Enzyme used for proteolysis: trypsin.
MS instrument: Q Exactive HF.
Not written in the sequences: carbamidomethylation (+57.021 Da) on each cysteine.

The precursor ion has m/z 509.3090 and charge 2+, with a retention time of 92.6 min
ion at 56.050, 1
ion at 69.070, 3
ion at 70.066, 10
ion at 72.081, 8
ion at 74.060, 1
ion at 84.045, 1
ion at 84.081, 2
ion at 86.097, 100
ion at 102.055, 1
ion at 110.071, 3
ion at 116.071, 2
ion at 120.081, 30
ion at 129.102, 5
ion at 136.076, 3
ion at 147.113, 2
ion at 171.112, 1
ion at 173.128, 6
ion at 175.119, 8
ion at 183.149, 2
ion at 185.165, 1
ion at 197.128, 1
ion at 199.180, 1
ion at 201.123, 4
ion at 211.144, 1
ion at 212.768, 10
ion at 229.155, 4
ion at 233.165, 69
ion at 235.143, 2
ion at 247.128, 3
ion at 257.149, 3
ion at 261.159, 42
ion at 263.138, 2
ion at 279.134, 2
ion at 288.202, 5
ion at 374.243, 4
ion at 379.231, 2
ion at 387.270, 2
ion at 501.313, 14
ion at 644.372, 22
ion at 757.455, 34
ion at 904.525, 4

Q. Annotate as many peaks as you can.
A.
mz,ion
175.119,y1 +R
288.202,y2 +I
387.270,y3 +V
501.313,y4 +N
644.372,y5 +E(+14.02)
757.455,y6 +L
379.231,y6^2
904.525,y7 +F
261.159,b2 +IF
374.243,b3 +L
233.165,a2
229.155,internal LE(+14.02)-CO
257.149,internal LE(+14.02)
72.081,Imm-V
86.097,Imm-L/I
120.081,Imm-F

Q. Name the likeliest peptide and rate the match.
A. {"IFLE(+14.02)NVIR": 0.90}

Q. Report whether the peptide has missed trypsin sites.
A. It has none.